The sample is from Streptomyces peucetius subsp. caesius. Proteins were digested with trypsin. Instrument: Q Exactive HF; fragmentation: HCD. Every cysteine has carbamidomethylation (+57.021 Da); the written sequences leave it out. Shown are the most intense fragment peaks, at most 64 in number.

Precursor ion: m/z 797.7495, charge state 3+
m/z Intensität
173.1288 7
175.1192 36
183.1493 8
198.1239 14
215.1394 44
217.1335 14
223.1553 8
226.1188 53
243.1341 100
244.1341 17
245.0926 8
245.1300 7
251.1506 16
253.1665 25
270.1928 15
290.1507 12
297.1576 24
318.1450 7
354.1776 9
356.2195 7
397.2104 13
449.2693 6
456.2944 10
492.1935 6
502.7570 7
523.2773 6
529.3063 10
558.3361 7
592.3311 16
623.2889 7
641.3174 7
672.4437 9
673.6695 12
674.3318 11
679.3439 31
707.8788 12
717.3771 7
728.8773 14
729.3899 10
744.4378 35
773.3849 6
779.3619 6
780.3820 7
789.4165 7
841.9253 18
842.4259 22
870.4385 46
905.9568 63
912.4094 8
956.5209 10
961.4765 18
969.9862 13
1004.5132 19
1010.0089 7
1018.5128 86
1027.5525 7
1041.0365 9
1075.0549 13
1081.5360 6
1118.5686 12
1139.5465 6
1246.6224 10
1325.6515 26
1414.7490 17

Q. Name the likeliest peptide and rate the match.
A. IELPQAGPESADRAPDSVAGIAAR
Assignment confidence: firm, 99%
Also possible: none in contention

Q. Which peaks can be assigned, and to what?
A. y1 = 175.12; PQ-28 internal = 198.12; a2 = 215.14; PQ internal = 226.12; b2 = 243.13; PQA internal = 297.16; PQAG internal = 354.18; b3 = 356.22; y6 = 558.34; y12(2+) = 592.33; b13-17(2+) = 674.33; y21(3+) = 679.34; y15(2+) = 728.88; y8 = 744.44; b8-17 = 789.42; y17(2+) = 841.93; y17(2+) M+1 = 842.43; y18(2+) = 870.44; y19(2+) = 905.96; y10 = 956.52; y20-17(2+) = 961.48; y20(2+) = 969.99; b10-18 = 1004.51; y21-17(2+) = 1010.01; y21(2+) = 1018.51; y11 = 1027.55; y22(2+) = 1075.05